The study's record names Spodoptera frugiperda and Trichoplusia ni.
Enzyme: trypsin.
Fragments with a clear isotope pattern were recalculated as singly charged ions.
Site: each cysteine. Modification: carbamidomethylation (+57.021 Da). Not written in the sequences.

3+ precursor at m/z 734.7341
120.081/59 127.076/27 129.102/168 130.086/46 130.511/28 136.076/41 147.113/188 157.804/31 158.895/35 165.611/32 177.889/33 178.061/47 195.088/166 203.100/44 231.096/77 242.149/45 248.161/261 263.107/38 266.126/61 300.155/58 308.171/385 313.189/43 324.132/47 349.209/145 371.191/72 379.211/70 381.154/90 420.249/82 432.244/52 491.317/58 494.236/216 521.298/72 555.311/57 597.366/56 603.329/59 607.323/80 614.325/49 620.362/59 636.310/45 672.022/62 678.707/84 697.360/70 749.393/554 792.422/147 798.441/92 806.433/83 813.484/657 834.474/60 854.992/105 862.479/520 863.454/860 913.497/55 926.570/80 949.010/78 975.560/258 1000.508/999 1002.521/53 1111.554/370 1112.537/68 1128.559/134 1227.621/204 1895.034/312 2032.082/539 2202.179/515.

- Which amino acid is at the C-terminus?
  Lysine, i.e. K.

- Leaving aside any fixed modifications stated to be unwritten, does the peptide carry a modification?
  No, nothing to report.

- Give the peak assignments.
  129.102 → y1-H2O
130.086 → y1-NH3
147.113 → y1
195.088 → internal GH
248.161 → y2
266.126 → internal QH
300.155 → internal ADI
308.171 → b3
324.132 → internal HAD
349.209 → y3
371.191 → internal ADIA
379.211 → b4
381.154 → internal GHAD
420.249 → y4
494.236 → b5
521.298 → y5
603.329 → y6-NH3
607.323 → b6
614.325 → y12²⁺
620.362 → y6
749.393 → b8
798.441 → y16²⁺
806.433 → y8
854.992 → y17²⁺
862.479 → b9
863.454 → y9
975.560 → b10
1000.508 → y10
1111.554 → y11-NH3
1128.559 → y11
1227.621 → y12
1895.034 → y19
2032.082 → y20
2202.179 → prec

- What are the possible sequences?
  IGHADIAALLVQHGADVTATTK (99%)

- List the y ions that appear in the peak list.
  y1, y2, y3, y4, y5, y6, y8, y9, y10, y11, y12, y16, y17, y19 and y20.

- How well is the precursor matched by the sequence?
  theoretical_mz=734.7341; error=0.0 ppm.